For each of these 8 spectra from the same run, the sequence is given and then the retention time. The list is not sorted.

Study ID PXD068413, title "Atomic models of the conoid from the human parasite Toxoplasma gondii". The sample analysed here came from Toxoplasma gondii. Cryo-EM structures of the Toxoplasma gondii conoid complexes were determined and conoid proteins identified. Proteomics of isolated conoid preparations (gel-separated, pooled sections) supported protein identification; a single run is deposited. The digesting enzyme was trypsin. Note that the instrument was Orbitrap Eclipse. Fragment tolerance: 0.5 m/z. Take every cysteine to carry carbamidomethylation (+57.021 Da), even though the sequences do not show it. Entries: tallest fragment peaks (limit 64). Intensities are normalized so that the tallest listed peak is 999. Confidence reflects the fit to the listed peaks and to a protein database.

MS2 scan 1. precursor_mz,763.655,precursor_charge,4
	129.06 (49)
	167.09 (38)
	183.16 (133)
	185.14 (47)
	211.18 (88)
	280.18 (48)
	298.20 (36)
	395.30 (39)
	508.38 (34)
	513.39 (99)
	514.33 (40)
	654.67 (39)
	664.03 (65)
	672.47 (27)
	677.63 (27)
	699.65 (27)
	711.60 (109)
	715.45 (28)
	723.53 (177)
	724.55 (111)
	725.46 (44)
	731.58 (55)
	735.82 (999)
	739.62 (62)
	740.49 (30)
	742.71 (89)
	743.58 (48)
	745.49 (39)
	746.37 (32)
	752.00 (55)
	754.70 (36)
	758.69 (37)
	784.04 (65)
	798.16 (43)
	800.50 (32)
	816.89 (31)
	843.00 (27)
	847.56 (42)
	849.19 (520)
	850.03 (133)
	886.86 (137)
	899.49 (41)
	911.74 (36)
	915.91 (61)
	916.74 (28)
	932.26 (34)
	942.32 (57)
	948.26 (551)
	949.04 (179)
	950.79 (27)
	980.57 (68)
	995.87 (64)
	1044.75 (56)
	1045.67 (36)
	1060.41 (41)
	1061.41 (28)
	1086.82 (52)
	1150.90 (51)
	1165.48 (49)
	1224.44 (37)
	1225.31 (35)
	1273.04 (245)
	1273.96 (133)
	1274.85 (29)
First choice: LPPSLPFEGSTHYRDEFQVKPLPPATK
Probability correct: 98%
Other possibilities: none
Marked peaks: y5 (513.39) | y7 +PL (723.53) | y9 +VK (950.79) | y13++ (735.82) | y20++ (1150.90) | y21++ +F (1224.44) | y22++ +P (1273.04) | y25+++ +PSL (948.26) | b2 +LP (211.18) | b4 +PS (395.30) | b5 +L (508.38) | a2 (183.16) | a3 (280.18) | y22+++ or b15++ (849.19) | y23+++ or y15-NH3++ (886.86) | y5 13C (514.33)
RT: 69.6 min

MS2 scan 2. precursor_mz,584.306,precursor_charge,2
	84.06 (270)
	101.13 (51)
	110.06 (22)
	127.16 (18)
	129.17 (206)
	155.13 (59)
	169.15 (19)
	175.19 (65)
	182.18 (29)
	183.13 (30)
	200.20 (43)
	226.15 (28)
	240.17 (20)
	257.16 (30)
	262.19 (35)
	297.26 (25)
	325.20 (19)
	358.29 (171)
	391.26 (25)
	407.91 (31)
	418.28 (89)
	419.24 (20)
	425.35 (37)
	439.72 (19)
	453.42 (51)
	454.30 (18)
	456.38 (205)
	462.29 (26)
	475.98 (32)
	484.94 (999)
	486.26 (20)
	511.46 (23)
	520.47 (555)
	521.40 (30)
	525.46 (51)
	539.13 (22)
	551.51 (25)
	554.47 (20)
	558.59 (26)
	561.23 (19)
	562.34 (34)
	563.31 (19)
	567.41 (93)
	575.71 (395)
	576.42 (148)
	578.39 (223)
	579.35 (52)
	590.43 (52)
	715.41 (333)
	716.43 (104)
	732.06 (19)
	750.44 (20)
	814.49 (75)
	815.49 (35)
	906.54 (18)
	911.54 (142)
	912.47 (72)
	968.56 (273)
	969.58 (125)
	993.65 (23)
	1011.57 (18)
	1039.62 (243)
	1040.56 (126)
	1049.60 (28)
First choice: KAGPVHCGVSR
Probability correct: 99%
Other possibilities: none
Marked peaks: y1 +R (175.19) | y2 +S (262.19) | y4 +GV (418.28) | y5 +C (578.39) | y6 +H (715.41) | y6++ (358.29) | y7 +V (814.49) | y7++ (407.91) | y8 +P (911.54) | y8++ (456.38) | y9 +G (968.56) | y9++ (484.94) | y10 +A (1039.62) | y10++ (520.47) | b2 +KA (200.20) | b3 +G (257.16) | b5 +PV (453.42) | b6 +H (590.43) | b7 +C (750.44) | b9 +GV (906.54) | b10 +S (993.65) | b2-H2O (182.18) | b2-NH3 (183.13) | b3-NH3 (240.17) | a1 (101.13) | a5 (425.35) | parent-H2O++ (575.71) | immonium H (110.06) | y4 13C (419.24) | b5 13C (454.30) | y5 13C (579.35) | y6 13C (716.43) | y7 13C (815.49) | y8 13C (912.47) | y9 13C (969.58) | y10 13C (1040.56)
RT: 11.7 min

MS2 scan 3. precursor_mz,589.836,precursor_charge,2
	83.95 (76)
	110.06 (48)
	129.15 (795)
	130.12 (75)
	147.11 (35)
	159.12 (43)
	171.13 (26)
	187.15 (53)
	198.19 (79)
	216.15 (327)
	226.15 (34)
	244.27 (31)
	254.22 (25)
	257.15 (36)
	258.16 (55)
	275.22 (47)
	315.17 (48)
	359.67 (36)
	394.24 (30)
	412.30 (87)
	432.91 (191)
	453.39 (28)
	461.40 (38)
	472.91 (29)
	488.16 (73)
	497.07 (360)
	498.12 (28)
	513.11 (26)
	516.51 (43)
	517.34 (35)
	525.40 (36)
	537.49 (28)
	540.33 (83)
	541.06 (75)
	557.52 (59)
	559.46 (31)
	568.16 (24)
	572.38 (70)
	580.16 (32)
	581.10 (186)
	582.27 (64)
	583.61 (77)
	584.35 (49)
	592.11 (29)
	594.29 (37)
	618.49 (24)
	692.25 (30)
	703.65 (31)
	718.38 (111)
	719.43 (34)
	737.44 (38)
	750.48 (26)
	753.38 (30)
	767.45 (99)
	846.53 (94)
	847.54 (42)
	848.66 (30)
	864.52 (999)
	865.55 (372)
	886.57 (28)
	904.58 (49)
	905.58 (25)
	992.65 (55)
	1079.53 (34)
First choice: VSKPGQGLHQK
Probability correct: 99%
Other possibilities: none
Marked peaks: y1 +K (147.11) | y2 +Q (275.22) | y4 +LH (525.40) | y8 (864.52) | y8++ (432.91) | y9 +K (992.65) | y9++ (497.07) | y10 +S (1079.53) | y10++ (540.33) | b2 +VS (187.15) | b3 +K (315.17) | b9 (904.58) | y1-H2O (129.15) | y2-H2O (257.15) | y2-NH3 (258.16) | y8-H2O (846.53) | b9-H2O (886.57) | a2 (159.12) | y3 or b4 (412.30) | y7 or b8 (767.45) | parent-H2O++ (581.10) | immonium H (110.06) | y8 13C (865.55) | b9 13C (905.58)
RT: 11.7 min

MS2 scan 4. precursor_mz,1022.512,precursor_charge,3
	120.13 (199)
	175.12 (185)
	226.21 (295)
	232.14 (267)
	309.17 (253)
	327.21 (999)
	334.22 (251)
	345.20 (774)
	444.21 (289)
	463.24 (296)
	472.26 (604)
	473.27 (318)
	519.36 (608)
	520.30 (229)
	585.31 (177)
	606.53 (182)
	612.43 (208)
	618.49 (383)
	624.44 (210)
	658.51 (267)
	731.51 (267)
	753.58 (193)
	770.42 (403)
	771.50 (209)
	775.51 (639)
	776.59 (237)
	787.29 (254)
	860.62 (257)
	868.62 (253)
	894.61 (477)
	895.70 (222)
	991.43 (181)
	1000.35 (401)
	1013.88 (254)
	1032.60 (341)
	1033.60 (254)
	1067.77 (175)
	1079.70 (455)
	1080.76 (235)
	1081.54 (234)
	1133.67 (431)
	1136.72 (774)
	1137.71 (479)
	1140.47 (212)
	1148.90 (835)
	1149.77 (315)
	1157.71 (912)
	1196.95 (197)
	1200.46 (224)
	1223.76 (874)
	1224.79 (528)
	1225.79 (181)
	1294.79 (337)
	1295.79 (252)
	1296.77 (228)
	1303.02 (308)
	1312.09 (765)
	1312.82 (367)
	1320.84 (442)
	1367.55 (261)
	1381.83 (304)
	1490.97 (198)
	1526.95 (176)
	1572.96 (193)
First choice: ESQVPQTPLSPFQTGSSASGGGAYLVSSLGR
Probability correct: 98%
Other possibilities: none
Marked peaks: y1 +R (175.12) | y2 +G (232.14) | y5 +SSL (519.36) | y6 +V (618.49) | y7 +L (731.51) | y8 +Y (894.61) | y11 +GGA (1079.70) | y12 +G (1136.72) | y13 +S (1223.76) | y13++ (612.43) | y14 +A (1294.79) | y15 +S (1381.83) | y21++ (1000.35) | y24++ +PLS (1148.90) | y27++ +PQT (1312.09) | b3 +ESQ (345.20) | b4 +V (444.21) | b7 +PQT (770.42) | b10 +PLS (1067.77) | b3-H2O (327.21) | b21-H2O++ (1013.88) | immonium F (120.13) | y5 13C (520.30) | b7 13C (771.50) | y8 13C (895.70) | y11 13C (1080.76) | y12 13C (1137.71) | y14 13C (1295.79)
RT: 88.8 min

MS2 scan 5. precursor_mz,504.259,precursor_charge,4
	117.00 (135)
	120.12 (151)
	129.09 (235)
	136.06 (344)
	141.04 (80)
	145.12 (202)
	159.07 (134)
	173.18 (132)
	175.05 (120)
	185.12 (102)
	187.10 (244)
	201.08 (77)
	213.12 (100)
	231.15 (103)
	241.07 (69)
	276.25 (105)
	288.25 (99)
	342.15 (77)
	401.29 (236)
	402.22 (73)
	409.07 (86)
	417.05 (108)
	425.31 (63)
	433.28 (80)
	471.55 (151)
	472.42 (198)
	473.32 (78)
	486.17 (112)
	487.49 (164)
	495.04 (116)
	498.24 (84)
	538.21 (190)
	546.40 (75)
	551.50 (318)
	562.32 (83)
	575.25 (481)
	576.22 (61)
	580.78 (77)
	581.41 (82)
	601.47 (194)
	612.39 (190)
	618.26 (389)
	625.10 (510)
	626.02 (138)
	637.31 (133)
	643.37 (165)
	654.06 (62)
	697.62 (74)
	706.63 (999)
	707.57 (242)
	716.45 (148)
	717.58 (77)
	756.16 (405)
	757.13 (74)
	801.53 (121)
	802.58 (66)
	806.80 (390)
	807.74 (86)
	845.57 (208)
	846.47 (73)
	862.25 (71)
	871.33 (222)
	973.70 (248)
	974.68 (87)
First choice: SGEETVYFKKEDEALLR
Probability correct: 99%
Other possibilities: none
Marked peaks: y1 +R (175.05) | y2 +L (288.25) | y3 +L (401.29) | y4 +A (472.42) | y5 +E (601.47) | y6 +D (716.45) | y7 +E (845.57) | y8 +K (973.70) | y8++ (487.49) | y9++ +K (551.50) | y10++ +F (625.10) | y11++ +Y (706.63) | y12++ +V (756.16) | y13++ +T (806.80) | y13+++ (538.21) | y14++ +E (871.33) | y16+++ +GE (643.37) | b2 +SG (145.12) | y11-H2O++ (697.62) | y14-H2O++ (862.25) | b5-H2O (486.17) | immonium F (120.12) | immonium Y (136.06) | y3 13C (402.22) | y4 13C (473.32) | y6 13C (717.58) | y7 13C (846.47) | y8 13C (974.68)
RT: 50.5 min

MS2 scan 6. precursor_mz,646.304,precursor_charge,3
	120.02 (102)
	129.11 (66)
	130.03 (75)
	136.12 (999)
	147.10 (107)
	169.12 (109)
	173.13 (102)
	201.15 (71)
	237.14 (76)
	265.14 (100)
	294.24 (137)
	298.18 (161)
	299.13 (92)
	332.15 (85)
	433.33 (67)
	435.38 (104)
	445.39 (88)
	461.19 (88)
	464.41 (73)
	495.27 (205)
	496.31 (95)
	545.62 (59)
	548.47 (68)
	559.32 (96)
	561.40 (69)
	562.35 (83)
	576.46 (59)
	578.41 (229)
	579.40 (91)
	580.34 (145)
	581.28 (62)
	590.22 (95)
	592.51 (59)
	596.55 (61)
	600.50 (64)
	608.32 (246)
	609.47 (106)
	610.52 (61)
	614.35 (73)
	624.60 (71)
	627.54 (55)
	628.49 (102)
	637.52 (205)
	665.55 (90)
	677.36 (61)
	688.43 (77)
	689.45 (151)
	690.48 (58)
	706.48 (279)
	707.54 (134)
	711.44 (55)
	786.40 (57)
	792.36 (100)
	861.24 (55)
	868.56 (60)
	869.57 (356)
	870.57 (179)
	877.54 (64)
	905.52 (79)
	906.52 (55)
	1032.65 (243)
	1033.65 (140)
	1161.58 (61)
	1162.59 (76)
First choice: YTDDIPAEYYQNGIFK
Probability correct: 99%
Other possibilities: none
Marked peaks: y1 +K (147.10) | y2 +F (294.24) | y4 +GI (464.41) | y5 +N (578.41) | y6 +Q (706.48) | y7 +Y (869.57) | y7++ (435.38) | y8 +Y (1032.65) | y9 +E (1161.58) | y11++ +PA (665.55) | b2 +YT (265.14) | b4 +DD (495.27) | b5 +I (608.32) | b8 +PAE (905.52) | y1-H2O (129.11) | y5-NH3 (561.40) | y6-H2O (688.43) | y6-NH3 (689.45) | a2 (237.14) | a5 (580.34) | a6 (677.36) | immonium F (120.02) | immonium Y (136.12) | y5 13C (579.40) | b5 13C (609.47) | y6-NH3 13C (690.48) | y6 13C (707.54) | y7 13C (870.57) | b8 13C (906.52) | y8 13C (1033.65)
RT: 77.2 min

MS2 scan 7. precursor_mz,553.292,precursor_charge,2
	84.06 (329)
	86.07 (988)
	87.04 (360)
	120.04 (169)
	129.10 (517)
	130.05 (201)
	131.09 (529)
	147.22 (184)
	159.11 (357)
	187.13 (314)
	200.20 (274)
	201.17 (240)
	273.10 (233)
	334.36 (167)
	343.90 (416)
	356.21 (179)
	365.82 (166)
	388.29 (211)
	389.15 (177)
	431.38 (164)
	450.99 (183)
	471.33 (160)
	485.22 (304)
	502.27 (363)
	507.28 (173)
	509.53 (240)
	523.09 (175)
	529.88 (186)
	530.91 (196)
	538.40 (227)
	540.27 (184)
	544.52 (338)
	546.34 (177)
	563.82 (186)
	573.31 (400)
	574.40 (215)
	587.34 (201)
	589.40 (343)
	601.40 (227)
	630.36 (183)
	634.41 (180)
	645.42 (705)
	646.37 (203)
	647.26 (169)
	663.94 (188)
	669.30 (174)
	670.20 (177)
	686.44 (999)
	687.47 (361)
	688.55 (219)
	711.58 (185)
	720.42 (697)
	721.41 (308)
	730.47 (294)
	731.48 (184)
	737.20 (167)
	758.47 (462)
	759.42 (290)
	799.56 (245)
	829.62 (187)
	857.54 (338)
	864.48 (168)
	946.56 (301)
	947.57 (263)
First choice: SANIFAAQQR
Probability correct: 99%
Other possibilities: none
Marked peaks: y3 +QQR (431.38) | y4 +A (502.27) | y5 +A (573.31) | y6 +F (720.42) | y8 +NI (947.57) | b2 +SA (159.11) | b3 +N (273.10) | b6-NH3 (587.34) | a2 (131.09) | parent-H2O++ (544.52) | immonium L/I (86.07) | immonium F (120.04) | y6 13C (721.41)
RT: 26.6 min

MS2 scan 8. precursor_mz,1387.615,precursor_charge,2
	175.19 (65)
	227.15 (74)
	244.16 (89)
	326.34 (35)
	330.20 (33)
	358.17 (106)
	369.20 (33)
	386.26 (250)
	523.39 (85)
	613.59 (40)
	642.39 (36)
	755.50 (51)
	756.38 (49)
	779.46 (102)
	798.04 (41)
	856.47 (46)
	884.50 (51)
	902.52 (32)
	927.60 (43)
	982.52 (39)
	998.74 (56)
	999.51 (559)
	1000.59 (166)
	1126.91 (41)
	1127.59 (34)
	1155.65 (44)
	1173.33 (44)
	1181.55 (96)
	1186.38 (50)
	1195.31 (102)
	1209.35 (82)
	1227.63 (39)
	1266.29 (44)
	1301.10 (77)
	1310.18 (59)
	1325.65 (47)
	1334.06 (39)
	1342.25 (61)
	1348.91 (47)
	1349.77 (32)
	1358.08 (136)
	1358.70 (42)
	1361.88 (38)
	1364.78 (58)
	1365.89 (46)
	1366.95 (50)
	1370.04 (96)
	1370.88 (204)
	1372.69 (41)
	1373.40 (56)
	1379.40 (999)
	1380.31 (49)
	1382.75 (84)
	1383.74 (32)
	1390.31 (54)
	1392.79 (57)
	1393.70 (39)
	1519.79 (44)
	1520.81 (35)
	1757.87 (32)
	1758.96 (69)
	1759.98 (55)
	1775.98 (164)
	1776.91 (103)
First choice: SRNPWNEDQQHGGLSCEQQHPGGR
Probability correct: 99%
Other possibilities: none
Marked peaks: y1 +R (175.19) | y4 +PGG (386.26) | y5 +H (523.39) | y7 +QQ (779.46) | y10 +SCE (1155.65) | y12 +GL (1325.65) | y13 +G (1382.75) | y14 +H (1519.79) | y16 +QQ (1775.98) | y21++ (1209.35) | y22++ +N (1266.29) | b2 +SR (244.16) | b3 +N (358.17) | b6 +PWN (755.50) | b7 +E (884.50) | b8 +D (999.51) | b9 +Q (1127.59) | b11 +QH (1392.79) | b20++ (1195.31) | y4-NH3 (369.20) | y16-H2O (1757.87) | b2-NH3 (227.15) | b8-NH3 (982.52) | a3 (330.20) | a7 (856.47) | a10 (1227.63) | b8 13C (1000.59) | y13 13C (1383.74) | b11 13C (1393.70) | y14 13C (1520.81) | y16 13C (1776.91)
RT: 19.4 min